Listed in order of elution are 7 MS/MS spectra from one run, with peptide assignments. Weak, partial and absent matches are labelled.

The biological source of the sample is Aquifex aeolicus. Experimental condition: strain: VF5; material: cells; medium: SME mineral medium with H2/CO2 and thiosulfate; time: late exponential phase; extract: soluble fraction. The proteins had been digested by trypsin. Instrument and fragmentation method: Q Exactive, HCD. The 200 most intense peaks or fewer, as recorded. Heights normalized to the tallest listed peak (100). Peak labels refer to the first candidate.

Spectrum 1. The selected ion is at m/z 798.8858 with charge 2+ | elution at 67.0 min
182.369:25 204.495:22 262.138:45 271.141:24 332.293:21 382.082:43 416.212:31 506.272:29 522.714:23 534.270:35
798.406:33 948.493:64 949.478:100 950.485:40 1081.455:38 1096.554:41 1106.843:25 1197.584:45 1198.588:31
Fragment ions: 949.478 y9, 1197.584 y11, 1096.554 y10, 950.485 y9 iso1, 534.270 PIDAH internal, 416.212 y4, 1198.588 y11 iso1, 271.141 b3
Suggested sequence: VNGETFPIDAHPN[Deamidated]GK 55%

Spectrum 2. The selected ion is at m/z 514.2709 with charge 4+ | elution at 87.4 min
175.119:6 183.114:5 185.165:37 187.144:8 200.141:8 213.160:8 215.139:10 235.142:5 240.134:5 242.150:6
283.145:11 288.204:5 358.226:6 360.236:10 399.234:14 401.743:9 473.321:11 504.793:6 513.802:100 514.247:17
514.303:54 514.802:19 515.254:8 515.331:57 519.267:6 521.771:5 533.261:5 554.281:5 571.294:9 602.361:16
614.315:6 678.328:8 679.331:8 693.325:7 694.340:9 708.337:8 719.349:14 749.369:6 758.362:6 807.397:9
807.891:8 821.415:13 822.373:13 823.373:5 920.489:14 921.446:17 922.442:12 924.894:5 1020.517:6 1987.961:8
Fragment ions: 185.165 a2, 921.446 y7, 920.489 b8, 822.373 y6, 922.442 y7 iso1, 807.397 y13++, 213.160 b2, 693.325 y5, 614.315 y15+++, 1020.517 y8, 823.373 y6 iso1
Suggested sequence: LVNLVHDEIVVEC[Carbamidomethyl]EKEK selected as M+1 90%
Modifications: carbamidomethylation on C13
Formula: C89H149N23O30S
From protein: DNA polymerase I (polA, O67779)

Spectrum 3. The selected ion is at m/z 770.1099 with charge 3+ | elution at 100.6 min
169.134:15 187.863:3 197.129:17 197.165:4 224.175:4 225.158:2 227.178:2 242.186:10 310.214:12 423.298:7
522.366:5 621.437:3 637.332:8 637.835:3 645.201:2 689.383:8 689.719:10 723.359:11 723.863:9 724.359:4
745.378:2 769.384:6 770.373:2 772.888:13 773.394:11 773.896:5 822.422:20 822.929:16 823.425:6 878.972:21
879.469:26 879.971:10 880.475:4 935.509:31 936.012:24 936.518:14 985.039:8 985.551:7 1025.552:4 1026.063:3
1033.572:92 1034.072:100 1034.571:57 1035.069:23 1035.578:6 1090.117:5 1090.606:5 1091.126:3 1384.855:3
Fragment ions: 1034.072 y19++ iso1, 1033.572 y19++, 1034.571 y19++ iso2, 935.509 y17++, 879.469 y16++ iso1, 936.012 y17++ iso1, 1035.069 y19++ iso3, 878.972 y16++, 822.422 y15++, 197.129 PV internal, 822.929 y15++ iso1, 169.134 PV-CO internal, 936.518 y17++ iso2, 772.888 y14++, 310.214 IPV internal, 723.359 y13++, 773.394 y14++ iso1, 689.719 y19+++ iso1, 879.971 y16++ iso2, 242.186 b2, 723.863 y13++ iso1, 689.383 y19+++, 985.039 y18++, 637.332 y11++, 423.298 b8-NH3++, 823.425 y15++ iso2, 1090.117 y20++, 773.896 y14++ iso2, 522.366 PVILV internal, 224.175 b2-H2O, 880.475 y16++ iso3, 724.359 y13++ iso2, 637.835 y11++ iso1, 621.437 PVILVV internal, 225.158 b2-NH3
Suggested sequence: KIPVILVVGDREAQNNTVSVR selected as M+1 90%
Modifications: none
Formula: C100H175N31O31
From protein: Threonine--tRNA ligase (thrS, O67583)

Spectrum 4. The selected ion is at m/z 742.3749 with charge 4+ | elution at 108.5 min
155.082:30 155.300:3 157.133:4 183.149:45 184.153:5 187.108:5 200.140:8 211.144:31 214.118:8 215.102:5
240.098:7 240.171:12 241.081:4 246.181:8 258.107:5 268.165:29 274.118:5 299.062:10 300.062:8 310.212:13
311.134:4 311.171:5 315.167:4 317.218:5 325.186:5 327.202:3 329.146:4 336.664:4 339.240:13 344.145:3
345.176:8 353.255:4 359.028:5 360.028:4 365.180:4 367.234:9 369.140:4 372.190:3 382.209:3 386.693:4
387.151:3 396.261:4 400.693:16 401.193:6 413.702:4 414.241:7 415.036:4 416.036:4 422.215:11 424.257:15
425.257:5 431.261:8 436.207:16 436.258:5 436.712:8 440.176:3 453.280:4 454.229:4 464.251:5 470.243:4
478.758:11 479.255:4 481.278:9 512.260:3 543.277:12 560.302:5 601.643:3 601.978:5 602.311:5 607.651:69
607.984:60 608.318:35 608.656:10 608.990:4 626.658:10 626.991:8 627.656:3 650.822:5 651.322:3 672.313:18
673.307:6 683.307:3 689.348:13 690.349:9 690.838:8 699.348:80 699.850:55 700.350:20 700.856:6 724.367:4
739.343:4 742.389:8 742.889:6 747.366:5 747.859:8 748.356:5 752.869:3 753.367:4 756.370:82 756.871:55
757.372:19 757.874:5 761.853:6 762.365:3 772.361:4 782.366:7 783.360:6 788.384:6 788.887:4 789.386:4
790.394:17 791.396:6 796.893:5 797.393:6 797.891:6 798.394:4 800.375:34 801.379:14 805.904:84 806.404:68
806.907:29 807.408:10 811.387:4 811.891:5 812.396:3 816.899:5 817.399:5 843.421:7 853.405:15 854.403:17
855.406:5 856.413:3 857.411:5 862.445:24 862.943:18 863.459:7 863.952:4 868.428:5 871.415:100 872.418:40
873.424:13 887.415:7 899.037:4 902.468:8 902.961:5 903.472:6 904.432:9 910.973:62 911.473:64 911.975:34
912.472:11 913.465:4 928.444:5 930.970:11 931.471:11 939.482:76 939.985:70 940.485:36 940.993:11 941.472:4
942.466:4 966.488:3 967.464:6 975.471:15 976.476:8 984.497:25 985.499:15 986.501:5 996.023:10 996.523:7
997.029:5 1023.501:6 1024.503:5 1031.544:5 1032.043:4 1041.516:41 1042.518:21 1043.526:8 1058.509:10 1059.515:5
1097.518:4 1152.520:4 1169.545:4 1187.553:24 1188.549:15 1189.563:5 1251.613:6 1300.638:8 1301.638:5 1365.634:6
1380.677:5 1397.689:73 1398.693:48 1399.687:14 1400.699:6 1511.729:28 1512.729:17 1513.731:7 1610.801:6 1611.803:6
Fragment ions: none made
Suggested sequence: unknown

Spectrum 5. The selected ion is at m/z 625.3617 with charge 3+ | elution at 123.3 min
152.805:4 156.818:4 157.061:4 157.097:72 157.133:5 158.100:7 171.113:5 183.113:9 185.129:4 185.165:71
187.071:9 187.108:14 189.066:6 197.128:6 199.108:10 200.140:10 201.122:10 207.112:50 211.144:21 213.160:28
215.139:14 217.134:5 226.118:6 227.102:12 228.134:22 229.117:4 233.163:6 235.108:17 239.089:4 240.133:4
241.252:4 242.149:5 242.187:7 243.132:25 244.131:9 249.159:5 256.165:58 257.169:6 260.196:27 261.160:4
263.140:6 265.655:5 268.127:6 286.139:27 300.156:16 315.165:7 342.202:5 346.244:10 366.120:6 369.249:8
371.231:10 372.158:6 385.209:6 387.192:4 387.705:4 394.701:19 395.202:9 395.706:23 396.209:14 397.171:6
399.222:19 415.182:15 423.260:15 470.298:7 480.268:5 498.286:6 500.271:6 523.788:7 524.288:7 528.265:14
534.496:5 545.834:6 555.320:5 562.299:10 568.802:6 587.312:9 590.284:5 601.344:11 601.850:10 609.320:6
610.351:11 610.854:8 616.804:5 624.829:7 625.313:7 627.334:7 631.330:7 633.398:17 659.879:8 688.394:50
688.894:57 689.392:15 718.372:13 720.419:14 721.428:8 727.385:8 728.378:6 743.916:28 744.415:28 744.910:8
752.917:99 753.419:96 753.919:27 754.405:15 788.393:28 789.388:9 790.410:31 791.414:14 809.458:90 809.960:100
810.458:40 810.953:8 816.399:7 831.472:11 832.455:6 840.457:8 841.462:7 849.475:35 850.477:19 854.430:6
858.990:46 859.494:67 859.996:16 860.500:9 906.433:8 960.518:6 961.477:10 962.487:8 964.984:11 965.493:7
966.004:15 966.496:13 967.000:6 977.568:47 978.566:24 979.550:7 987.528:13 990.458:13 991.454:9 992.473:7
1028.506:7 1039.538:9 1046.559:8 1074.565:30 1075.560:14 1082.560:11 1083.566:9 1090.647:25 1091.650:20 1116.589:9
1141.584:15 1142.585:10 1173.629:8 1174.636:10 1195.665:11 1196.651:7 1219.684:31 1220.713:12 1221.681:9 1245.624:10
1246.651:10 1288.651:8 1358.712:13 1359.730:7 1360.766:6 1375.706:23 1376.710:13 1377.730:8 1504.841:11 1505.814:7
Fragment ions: 809.960 y14++ iso1, 752.917 y13++, 753.419 y13++ iso1, 809.458 y14++, 157.097 b2, 859.494 y15++ iso1, 256.165 b3, 688.894 y12++ iso1, 688.394 y12++, 977.568 y8, 858.990 y15++, 810.458 y14++ iso2, 849.475 y7, 1219.684 y10, 744.415 y13-H2O++ iso1, 743.916 y13-H2O++, 753.919 y13++ iso2, 286.139 EGV internal, 260.196 y2, 1090.647 y9, 978.566 y8 iso1, 1091.650 y9 iso1, 850.477 y7 iso1, 399.222 VIEG internal, 633.398 y5, 300.156 IEG internal, 859.996 y15++ iso2, 689.392 y12++ iso2, 423.260 y3, 415.182 EGVE internal, 720.419 y6, 1504.841 y13, 610.351 y10++, 601.344 y10-H2O++, 371.231 EIK internal, 601.850 y10-H2O++ iso1, 860.500 y15++ iso3, 369.249 b4, 810.953 y14++ iso3, 659.879 y11++, 610.854 y10++ iso1, 721.428 y6 iso1, 158.100 b2 iso1, 242.187 y2-H2O, 470.298 a5, 500.271 EIKE internal, 257.169 b3 iso1, 268.127 EGV-H2O internal, 498.286 b5, 545.834 y9++, 832.455 y7-NH3, 555.320 b6, 342.202 VIE internal
Suggested sequence: GVVIEGVEIKESPLYIK selected as M+1 99%
Modifications: none
Formula: C87H145N19O26
From protein: Phenylalanine--tRNA ligase beta subunit (pheT, O67620)

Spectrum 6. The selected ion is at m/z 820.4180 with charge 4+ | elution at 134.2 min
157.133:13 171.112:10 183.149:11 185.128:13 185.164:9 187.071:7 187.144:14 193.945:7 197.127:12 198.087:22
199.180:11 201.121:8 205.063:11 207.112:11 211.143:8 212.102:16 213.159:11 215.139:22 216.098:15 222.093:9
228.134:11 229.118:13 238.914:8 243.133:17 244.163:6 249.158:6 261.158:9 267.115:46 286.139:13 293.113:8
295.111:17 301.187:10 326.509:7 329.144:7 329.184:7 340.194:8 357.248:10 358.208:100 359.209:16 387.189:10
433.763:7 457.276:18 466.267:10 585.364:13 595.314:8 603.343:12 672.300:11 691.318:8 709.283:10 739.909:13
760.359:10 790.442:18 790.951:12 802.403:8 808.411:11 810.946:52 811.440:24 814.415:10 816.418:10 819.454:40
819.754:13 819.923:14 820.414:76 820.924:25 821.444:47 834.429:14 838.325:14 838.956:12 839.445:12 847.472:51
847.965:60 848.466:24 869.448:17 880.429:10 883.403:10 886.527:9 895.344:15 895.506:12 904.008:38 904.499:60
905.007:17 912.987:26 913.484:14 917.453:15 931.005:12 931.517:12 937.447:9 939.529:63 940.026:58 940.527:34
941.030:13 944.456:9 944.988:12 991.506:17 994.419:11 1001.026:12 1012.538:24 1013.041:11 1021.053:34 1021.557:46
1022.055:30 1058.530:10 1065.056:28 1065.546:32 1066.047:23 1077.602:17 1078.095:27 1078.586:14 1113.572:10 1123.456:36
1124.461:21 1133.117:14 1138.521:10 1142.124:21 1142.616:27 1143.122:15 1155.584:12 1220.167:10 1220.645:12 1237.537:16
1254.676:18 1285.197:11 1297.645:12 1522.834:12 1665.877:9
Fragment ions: 358.208 y3, 939.529 y17++, 940.026 y17++ iso1, 847.472 y15++, 267.115 a2, 1021.557 y18++ iso1, 904.008 y16++, 1123.456 b10, 1021.053 y18++, 940.527 y17++ iso2, 1022.055 y18++ iso2, 1078.095 y19++ iso1, 1142.616 y20++ iso1, 1012.538 y18-NH3++, 1124.461 b10 iso1, 1142.124 y20++, 790.442 y14++, 457.276 y4, 1077.602 y19++, 295.111 b2, 359.209 y3 iso1, 1143.122 y20++ iso2, 895.344 b8, 1133.117 y20-H2O++, 838.325 b7, 585.364 y5, 739.909 y13++, 941.030 y17++ iso3, 286.139 DGI internal, 895.506 y16-NH3++, 931.005 y17-NH3++, 838.956 y15-NH3++, 1013.041 y18-NH3++ iso1, 994.419 b9, 1220.167 y22++, 709.283 b6, 261.158 y2, 886.527 y8, 340.194 y3-H2O, 329.184 INT internal
Suggested sequence: MYEDGIEGVELYAINTDVQHLSTLKVPNK selected as M+2 99%
Modifications: none
Formula: C145H230N36O48S
From protein: Cell division protein FtsZ (ftsZ, O66809)

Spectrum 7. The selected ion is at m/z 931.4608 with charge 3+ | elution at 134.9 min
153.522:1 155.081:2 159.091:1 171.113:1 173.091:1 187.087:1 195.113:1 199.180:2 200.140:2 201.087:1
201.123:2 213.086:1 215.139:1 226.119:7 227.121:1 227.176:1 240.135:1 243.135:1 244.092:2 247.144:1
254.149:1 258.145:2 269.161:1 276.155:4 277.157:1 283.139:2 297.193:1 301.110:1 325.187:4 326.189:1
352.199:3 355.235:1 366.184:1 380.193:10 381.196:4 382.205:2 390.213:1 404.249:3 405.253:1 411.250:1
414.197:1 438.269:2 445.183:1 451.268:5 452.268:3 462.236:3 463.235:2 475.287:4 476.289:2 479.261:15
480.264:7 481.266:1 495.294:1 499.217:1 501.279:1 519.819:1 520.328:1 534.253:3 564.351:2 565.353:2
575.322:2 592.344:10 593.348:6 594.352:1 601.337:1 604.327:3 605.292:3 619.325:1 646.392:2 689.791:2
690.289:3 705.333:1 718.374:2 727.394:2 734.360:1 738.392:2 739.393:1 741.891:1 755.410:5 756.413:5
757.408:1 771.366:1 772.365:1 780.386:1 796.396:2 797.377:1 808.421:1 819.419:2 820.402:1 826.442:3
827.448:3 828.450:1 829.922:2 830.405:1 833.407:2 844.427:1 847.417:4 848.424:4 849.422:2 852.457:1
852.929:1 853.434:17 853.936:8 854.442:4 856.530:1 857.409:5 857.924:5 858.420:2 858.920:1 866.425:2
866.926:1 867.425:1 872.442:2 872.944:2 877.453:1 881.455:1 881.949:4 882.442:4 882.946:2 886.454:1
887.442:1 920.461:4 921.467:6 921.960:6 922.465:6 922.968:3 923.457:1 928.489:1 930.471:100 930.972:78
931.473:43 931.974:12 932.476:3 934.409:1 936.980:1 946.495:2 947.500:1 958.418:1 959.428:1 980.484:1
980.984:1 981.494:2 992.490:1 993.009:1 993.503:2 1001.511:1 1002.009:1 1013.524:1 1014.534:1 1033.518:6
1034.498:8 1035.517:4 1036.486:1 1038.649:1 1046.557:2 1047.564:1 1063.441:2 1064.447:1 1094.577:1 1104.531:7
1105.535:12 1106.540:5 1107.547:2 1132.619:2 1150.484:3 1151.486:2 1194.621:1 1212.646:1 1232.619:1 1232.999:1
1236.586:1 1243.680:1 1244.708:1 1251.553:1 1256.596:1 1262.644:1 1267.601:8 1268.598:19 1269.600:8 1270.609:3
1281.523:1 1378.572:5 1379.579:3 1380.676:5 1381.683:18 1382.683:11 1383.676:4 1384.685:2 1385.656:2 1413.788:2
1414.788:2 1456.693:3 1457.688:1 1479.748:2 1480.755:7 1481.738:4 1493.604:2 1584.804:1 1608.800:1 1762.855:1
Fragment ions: 1378.572 y11, 1035.517 b18-NH3++, 1150.484 y9, 1379.579 y11 iso1, 690.289 y11++ iso1, 689.791 y11++, 1493.604 y12, 199.180 a2, 646.392 b5, 1151.486 y9 iso1, 1413.788 b12, 1063.441 y8, 1414.788 b12 iso1, 856.530 b7, 227.176 b2, 934.409 y7, 355.235 b3, 390.213 y3, 1064.447 y8 iso1, 519.819 b9-H2O++, 1038.649 b9-H2O, 705.333 y5, 1281.523 y10, 159.091 immonium W
Suggested sequence: LIQKYPIISIEDPMSENDWEGWK selected as M+1 85%
Modifications: none
Formula: C128H191N29O39S
From protein: Enolase (eno, O66778)